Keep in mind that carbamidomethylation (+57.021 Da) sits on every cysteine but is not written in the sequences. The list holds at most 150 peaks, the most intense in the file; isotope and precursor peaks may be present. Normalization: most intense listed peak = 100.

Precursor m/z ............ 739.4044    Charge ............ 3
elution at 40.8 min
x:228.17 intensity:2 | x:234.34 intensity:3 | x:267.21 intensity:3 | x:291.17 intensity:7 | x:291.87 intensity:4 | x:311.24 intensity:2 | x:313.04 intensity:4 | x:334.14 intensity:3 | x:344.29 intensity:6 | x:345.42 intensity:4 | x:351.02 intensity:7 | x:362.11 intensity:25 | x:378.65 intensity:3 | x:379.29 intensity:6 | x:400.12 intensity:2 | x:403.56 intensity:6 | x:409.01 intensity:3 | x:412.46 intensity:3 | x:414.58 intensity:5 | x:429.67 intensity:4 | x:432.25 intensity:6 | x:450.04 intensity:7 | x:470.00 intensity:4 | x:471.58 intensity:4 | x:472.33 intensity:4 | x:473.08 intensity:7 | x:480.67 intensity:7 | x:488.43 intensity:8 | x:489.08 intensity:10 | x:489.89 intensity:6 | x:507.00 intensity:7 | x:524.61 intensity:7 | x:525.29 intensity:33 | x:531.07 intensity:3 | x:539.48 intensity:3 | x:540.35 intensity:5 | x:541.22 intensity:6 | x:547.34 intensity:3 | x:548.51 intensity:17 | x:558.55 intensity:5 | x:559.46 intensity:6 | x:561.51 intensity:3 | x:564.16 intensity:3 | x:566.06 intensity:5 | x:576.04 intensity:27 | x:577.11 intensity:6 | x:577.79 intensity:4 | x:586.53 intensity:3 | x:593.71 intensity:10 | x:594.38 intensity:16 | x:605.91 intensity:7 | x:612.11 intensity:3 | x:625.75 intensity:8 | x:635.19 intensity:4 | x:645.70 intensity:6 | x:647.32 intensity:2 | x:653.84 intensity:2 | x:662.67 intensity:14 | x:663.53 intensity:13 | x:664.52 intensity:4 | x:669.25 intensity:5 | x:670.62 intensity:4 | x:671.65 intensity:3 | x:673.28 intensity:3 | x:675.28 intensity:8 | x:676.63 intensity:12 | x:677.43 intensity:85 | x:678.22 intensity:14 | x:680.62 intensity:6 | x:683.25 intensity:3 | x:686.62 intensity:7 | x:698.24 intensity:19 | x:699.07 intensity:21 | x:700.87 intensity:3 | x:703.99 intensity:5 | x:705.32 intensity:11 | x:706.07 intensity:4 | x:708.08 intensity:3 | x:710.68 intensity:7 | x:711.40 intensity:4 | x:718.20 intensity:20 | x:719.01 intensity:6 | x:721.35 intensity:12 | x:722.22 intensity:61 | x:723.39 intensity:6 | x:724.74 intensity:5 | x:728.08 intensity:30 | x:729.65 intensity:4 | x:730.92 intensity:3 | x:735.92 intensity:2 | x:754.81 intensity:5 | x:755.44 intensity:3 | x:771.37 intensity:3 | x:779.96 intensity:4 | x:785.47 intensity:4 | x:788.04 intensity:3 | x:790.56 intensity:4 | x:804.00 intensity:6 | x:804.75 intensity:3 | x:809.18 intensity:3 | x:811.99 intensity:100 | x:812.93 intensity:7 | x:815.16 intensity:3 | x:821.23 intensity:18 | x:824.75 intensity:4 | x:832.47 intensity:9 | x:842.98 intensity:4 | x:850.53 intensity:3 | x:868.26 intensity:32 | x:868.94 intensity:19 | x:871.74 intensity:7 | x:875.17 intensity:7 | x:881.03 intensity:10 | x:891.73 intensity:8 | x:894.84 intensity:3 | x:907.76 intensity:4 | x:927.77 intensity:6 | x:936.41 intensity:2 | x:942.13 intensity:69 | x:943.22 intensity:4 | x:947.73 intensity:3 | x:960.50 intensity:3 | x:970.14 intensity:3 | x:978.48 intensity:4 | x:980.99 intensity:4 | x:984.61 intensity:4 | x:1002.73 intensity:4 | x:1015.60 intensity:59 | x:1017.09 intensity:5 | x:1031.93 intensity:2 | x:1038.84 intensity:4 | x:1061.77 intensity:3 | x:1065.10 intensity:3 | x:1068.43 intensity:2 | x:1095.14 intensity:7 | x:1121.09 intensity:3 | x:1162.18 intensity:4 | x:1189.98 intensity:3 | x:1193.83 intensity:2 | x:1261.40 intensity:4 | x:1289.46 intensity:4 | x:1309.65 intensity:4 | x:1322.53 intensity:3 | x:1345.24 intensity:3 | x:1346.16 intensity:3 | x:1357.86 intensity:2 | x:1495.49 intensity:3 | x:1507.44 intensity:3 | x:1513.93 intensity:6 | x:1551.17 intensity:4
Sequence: SVM(ox)FINLANDPAIERIATPK - 99%
Calculated monoisotopic mass: 2215.1671 Da
Precursor error: +10.9 ppm
Share of listed intensity explained: 33%
Backbone bonds with an ion: 7 of 19
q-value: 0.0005
From protein: V-type ATP synthase beta chain (atpB, A0A2T5IRH0)
Residues: 207-226
Protein's organism: Trichococcus patagoniensis
Fragment assignments: 334.14 b3; 548.51 y10^2; 594.38 b5; 662.67 y12^2; 677.43 y18^3; 698.24 y13^2; 811.99 y15^2; 821.23 b7; 868.26 y16^2; 942.13 y17^2; 1015.60 y18^2

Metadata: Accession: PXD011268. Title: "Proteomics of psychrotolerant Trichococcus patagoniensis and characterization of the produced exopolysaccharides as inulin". Source organism: Trichococcus patagoniensis. Recorded for this sample: strain: DSM 18806T; material: cells; treatment: growth at 0 °C; extract: French press lysate, in-gel tryptic digest; fraction: gel slice c. The protease used was trypsin. Instrument: LTQ Orbitrap; fragmentation: CID. Expect fragment mass errors of up to 0.5 m/z.